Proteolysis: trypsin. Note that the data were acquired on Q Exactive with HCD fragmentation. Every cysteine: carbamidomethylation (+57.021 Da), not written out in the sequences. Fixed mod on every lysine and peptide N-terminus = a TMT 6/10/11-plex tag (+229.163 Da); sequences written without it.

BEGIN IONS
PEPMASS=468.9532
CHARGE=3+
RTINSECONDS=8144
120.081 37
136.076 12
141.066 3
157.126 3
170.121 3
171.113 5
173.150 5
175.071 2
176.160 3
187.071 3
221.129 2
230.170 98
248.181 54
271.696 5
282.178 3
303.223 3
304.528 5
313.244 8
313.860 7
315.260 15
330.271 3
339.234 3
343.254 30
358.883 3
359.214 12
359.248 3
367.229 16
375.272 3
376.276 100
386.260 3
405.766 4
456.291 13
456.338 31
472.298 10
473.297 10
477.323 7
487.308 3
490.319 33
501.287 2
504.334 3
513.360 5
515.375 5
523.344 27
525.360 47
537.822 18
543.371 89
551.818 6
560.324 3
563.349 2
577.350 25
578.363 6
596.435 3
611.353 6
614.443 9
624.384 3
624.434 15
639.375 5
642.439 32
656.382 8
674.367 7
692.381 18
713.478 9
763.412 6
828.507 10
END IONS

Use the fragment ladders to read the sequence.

A neutral mass of 1403.838 Da follows from the precursor at m/z 468.9532 with charge 3+.

y ladder (C-terminus first), start = water + proton (19.018):
y1 376.276: +357.258 = K(+229.16)
y2 490.319: +114.043 = N
y3 577.350: +87.031 = S
y4 692.381: +115.031 = D
y5 763.412: +71.031 = A
MH+ minus the last y ion: 641.43 = an unresolved gap

The b series is read from the N-terminus and starts from a proton (1.007):
b1 343.254: +342.247 = L/I with the terminal +229.16
b2 456.338: +113.084 = L/I
b3 543.371: +87.033 = S
b4 642.439: +99.068 = V
b5 713.478: +71.039 = A
b6 828.507: +115.029 = D
Mass difference, last b ion to MH+ minus H2O: 558.33 = an unresolved gap

Match: ILSVADSNK, calculated mass 1403.839 Da. Telling L from I takes more than these masses.

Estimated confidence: 99%
Peak identities: 171.113 internal-VA | 187.071 internal-AD | 230.170 cleaved tag | 315.260 a1 | 343.254 b1 | 359.248 y1-NH3 | 376.276 y1 | 456.338 b2 | 473.297 y2-NH3 | 490.319 y2 | 515.375 a3 | 525.360 b3-H2O | 543.371 b3 | 560.324 y3-NH3 | 577.350 y3 | 614.443 a4 | 624.434 b4-H2O | 642.439 b4 | 674.367 y4-H2O | 692.381 y4 | 713.478 b5 | 763.412 y5 | 828.507 b6